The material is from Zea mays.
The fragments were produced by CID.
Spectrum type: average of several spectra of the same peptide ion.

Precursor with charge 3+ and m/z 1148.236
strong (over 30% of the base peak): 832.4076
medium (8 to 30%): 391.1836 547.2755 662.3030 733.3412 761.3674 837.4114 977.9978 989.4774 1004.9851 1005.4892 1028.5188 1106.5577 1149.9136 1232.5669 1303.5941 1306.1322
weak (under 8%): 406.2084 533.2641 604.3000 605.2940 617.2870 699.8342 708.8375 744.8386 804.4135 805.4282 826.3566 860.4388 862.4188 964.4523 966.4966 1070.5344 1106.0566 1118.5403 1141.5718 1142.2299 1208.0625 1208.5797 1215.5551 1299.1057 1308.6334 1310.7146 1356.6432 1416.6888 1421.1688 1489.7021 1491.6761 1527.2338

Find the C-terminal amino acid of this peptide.
Arginine, written R.

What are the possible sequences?
GLAYQAEVPVNWC[+57.0215]PALGTVLANEEVVDGVSER, 0.99

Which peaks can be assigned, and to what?
mz,ion
391.1836,y3
547.2755,y5
662.3030,y6
761.3674,y7
860.4388,y8
989.4774,y9
1118.5403,y10
1232.5669,y11
1303.5941,y12
1416.6888,y13
708.8375,y13 2+
837.4114,y16 2+
977.9978,y19 2+
1208.0625,y22 2+
1306.1322,y24 2+
533.2641,b5
604.3000,b6
733.3412,b7
832.4076,b8
1028.5188,b10
1215.5551,y11-NH3
699.8342,y13-H2O 2+
804.4135,a8
1142.2299,parent-H2O 3+
805.4282,a8 iso1
1208.5797,y22 2+ iso1

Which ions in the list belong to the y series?
y3, y5, y6, y7, y8, y9, y10, y11, y12, y13, y16, y19, y22 and y24.

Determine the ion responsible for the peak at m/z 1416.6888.
m/z 1416.6888 is identified as y13, representing the last 13 residues (LANEEVVDGVSER), charge 1+.